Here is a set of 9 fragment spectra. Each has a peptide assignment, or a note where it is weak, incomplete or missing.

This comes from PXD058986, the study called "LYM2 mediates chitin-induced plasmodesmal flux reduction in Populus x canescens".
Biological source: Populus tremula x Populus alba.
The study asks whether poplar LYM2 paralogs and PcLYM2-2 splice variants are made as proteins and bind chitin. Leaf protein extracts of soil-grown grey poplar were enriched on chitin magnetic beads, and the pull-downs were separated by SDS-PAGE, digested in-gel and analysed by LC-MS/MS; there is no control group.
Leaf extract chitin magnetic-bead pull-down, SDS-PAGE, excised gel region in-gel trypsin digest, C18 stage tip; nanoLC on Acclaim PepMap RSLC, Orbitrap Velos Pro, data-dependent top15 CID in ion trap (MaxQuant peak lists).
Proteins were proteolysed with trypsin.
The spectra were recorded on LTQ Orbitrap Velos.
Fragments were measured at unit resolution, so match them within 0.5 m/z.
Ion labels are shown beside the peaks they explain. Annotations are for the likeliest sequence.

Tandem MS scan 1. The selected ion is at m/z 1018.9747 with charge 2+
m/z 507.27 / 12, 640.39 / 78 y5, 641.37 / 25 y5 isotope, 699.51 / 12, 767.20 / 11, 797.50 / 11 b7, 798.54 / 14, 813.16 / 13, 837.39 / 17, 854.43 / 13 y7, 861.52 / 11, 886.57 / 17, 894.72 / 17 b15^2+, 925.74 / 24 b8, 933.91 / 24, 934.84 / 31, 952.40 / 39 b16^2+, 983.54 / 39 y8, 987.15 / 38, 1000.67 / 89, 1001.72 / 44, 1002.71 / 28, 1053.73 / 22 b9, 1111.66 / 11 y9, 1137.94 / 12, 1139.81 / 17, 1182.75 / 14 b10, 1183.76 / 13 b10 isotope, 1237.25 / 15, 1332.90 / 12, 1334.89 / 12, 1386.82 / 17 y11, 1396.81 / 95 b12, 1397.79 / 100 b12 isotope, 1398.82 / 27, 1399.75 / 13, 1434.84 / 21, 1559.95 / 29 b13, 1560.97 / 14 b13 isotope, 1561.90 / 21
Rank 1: KM[Oxidation]FGGLFQQETIYIDDD via the M+1 peak
Confidence: 0.99
Bond coverage: 9 of 16 | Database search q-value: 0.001 | Neutral mass: 2035.935 Da (M+1 peak) | Order not fixed by the main ion series: K1-L6, T11-I12, I14-D15

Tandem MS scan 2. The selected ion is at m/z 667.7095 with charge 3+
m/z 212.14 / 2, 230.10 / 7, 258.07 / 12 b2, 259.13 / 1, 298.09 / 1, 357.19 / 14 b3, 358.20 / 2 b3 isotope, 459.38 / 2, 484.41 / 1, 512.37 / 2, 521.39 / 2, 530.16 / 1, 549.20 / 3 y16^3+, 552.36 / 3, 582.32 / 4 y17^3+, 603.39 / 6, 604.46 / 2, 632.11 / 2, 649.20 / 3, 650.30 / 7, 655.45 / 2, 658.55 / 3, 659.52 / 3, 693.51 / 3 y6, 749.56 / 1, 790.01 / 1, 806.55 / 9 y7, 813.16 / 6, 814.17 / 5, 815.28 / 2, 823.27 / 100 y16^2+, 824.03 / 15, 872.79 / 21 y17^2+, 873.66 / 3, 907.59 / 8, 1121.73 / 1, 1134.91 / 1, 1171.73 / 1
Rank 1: [Carbamidomethyl]-SLVPVVSKPSSGLSFGNIR
Confidence: 0.35
Neutral mass: 2000.107 Da

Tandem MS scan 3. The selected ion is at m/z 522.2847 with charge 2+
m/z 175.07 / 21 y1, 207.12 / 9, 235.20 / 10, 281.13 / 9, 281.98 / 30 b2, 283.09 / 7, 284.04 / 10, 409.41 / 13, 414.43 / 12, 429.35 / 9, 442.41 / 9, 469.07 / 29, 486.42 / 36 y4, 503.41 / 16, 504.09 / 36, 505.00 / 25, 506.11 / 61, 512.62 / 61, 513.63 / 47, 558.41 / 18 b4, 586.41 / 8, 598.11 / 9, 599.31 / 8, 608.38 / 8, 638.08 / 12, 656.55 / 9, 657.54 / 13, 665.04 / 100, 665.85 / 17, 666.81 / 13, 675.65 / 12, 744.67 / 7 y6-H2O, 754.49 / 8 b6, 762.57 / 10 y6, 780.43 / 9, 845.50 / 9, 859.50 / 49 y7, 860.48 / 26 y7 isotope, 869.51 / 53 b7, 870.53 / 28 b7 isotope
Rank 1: [Formyl]-RPYIPVDR
Confidence: 0.85
Bond coverage: 5 of 7 | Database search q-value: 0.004 | Neutral mass: 1042.555 Da | Order not fixed by the main ion series: Y3-I4, P5-V6

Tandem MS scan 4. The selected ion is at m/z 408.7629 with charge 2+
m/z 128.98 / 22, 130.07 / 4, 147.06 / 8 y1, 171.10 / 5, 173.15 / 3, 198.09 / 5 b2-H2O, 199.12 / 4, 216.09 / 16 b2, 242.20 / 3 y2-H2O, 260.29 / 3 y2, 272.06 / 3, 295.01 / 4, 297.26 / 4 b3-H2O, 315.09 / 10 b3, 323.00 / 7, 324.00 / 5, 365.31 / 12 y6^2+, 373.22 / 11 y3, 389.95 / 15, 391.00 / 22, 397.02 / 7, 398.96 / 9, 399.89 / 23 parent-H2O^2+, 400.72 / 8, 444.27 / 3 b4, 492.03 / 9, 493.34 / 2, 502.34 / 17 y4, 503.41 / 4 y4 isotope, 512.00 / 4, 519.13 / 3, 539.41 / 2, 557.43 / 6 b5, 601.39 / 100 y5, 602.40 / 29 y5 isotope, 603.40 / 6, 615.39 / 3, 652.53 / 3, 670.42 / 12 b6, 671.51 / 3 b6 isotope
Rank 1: SKVEIIK
Confidence: 0.90
Bond coverage: 6 of 6 | Neutral mass: 815.511 Da | Order not fixed by the main ion series: none

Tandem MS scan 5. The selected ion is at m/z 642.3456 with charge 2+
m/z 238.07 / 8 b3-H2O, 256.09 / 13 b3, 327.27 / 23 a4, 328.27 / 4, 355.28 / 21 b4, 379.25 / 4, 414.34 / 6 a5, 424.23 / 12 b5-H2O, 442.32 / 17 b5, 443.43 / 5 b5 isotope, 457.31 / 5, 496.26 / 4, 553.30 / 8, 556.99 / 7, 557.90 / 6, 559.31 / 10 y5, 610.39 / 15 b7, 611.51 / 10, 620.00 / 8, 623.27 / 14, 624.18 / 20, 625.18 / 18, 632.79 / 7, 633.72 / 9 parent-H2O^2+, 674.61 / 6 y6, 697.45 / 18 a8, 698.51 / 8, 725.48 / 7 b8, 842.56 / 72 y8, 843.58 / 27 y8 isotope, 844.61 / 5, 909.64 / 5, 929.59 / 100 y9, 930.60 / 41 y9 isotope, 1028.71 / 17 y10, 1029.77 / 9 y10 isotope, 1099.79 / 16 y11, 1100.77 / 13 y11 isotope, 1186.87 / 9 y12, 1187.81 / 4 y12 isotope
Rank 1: PSAVSPADVELAK
Confidence: 0.99
Bond coverage: 7 of 12 | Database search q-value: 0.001 | Neutral mass: 1282.677 Da | Order not fixed by the main ion series: P6-A7, V9-K13

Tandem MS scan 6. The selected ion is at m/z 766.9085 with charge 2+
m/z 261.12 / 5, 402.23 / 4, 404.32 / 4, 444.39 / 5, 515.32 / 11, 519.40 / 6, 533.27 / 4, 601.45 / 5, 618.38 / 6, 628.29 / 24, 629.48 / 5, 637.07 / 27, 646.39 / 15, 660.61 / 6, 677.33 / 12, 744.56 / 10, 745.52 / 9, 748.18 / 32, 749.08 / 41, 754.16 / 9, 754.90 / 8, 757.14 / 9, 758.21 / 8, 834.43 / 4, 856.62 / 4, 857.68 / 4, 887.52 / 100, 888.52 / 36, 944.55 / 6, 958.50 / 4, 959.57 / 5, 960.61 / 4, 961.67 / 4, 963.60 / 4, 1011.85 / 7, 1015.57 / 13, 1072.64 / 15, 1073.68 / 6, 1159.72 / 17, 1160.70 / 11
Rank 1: none found
Neutral mass: 1531.802 Da

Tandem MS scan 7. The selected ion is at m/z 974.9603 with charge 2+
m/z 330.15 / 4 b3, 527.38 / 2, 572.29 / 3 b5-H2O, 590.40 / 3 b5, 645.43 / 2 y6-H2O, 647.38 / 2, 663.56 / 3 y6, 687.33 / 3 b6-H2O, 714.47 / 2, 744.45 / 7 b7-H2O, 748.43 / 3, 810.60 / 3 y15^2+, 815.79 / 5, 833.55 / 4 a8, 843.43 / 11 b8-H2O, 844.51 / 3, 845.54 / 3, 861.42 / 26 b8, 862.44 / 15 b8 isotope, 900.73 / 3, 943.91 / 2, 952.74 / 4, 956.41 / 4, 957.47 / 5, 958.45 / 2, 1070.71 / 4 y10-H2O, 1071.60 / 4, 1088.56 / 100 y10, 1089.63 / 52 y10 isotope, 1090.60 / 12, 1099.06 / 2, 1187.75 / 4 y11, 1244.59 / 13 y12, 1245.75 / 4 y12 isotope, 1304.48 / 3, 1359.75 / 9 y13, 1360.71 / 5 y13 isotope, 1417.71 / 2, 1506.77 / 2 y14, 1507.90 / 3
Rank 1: SELLFN[Deamidated]GVPQAEESGNEK
Confidence: 0.90
Bond coverage: 7 of 17 | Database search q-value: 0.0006 | Neutral mass: 1947.906 Da | Order not fixed by the main ion series: S1-L3, P9-E12, E13-K18

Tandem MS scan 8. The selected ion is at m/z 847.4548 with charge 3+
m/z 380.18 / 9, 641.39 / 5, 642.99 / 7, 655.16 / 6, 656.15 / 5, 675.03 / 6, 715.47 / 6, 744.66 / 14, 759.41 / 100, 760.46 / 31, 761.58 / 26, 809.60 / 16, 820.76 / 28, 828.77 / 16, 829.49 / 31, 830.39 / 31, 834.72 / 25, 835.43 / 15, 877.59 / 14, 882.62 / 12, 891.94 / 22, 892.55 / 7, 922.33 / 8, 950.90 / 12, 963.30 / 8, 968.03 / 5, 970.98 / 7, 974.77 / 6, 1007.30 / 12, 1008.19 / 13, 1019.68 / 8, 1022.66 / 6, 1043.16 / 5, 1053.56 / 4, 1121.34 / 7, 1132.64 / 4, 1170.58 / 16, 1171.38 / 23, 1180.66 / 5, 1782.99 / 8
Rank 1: no reliable match
Neutral mass: 2539.343 Da

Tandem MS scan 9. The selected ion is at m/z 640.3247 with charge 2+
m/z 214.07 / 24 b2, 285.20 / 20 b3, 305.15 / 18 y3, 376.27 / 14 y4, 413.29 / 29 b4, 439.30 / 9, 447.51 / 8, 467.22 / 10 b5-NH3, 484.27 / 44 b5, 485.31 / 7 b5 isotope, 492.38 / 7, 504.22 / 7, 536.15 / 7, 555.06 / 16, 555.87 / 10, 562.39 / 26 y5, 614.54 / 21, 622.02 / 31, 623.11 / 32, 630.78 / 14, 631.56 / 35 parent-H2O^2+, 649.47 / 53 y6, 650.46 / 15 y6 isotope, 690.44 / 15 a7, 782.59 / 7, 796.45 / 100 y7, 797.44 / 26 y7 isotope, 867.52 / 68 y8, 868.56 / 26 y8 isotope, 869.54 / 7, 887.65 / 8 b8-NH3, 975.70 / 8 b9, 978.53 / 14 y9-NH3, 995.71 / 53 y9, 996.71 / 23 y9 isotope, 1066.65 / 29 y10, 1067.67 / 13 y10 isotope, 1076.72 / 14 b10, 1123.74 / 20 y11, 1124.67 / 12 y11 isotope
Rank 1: [Carbamidomethyl]-VGAQAFSWATGK
Confidence: 0.90
Bond coverage: 10 of 11 | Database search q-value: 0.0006 | Neutral mass: 1278.635 Da | Order not fixed by the main ion series: G11-K12